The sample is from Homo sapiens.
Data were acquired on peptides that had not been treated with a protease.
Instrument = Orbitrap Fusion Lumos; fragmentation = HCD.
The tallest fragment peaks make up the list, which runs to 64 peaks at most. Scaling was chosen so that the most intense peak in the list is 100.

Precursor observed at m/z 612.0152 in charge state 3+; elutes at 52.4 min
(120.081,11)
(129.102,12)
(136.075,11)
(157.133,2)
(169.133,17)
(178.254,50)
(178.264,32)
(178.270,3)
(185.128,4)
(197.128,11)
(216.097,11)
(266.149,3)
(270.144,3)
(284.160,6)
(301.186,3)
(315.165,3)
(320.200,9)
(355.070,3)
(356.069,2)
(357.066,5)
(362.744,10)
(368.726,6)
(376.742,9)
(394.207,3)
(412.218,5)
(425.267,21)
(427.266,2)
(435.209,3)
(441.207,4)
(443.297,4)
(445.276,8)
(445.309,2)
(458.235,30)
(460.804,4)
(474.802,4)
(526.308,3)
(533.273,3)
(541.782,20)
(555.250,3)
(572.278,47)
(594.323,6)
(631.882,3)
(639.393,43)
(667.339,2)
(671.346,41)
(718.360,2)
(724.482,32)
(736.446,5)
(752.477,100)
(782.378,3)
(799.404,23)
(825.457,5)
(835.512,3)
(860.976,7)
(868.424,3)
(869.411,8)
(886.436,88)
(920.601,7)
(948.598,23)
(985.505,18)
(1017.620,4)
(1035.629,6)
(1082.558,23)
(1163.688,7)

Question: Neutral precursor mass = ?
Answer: The expression (m/z − 1.00728) × 3 evaluates to 1833.024 Da.

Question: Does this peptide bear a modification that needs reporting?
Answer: Modifications to report: none.

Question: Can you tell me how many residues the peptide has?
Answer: Its length is 17 residues.

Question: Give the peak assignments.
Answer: 157.133 is a2, 169.133 is int. PV-CO, 185.128 is b2, 197.128 is int. PV, 216.097 is int. SQ, 266.149 is int. PVS-H2O, 284.160 is int. PVS, 315.165 is int. VSQ, 320.200 is b6^2, 376.742 is b7^2, 412.218 is int. PVSQ, 425.267 is b8^2, 435.209 is y8-NH3^2, 441.207 is y4-NH3, 458.235 is y4, 474.802 is b9^2, 533.273 is y10-NH3^2, 541.782 is y10^2, 555.250 is y5-NH3, 572.278 is y5, 631.882 is b12^2, 639.393 is b6, 671.346 is y6, 724.482 is a7, 752.477 is b7, 782.378 is y7-NH3, 799.404 is y7, 825.457 is y15^2, 860.976 is y16^2, 868.424 is y8-H2O, 869.411 is y8-NH3, 886.436 is y8, 920.601 is a9, 948.598 is b9, 985.505 is y9, 1017.620 is b10-H2O, 1035.629 is b10, 1082.558 is y10, 1163.688 is b11

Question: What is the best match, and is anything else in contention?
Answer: IAARLNIPVSQVNPRDA - 99%

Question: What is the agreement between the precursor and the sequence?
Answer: The computed m/z is 612.0146; the error is therefore +0.9 ppm.

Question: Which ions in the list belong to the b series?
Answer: b2, b6, b7, b8, b9, b10, b11 and b12.